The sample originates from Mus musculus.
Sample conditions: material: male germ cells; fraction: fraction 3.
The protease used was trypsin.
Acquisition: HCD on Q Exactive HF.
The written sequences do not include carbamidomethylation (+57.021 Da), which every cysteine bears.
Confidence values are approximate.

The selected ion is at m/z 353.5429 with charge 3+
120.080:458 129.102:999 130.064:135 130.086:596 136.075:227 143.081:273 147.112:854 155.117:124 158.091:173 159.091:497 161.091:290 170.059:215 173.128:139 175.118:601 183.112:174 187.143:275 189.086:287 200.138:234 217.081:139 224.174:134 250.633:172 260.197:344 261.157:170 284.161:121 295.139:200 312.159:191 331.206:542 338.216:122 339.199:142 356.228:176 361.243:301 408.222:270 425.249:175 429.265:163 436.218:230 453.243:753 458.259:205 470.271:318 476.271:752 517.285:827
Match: KLNNIDTLK
ID confidence: firm, 99%
Not ruled out: none
Chemical formula: C46H83N13O15
Theoretical neutral mass: 1057.6132 Da
Explained intensity: 44%
Backbone bonds with an ion: 6 of 8
Protein's organism: Mus musculus
Order not shown by the fragments: K1-N3
Interpreted peaks: 147.112 y1, 260.197 y2, 361.243 y3, 476.271 y4, 356.228 b3, 470.271 b4, 129.102 y1-H2O, 130.086 y1-NH3, 458.259 y4-H2O, 224.174 b2-H2O, 338.216 b3-H2O, 339.199 b3-NH3, 453.243 b4-NH3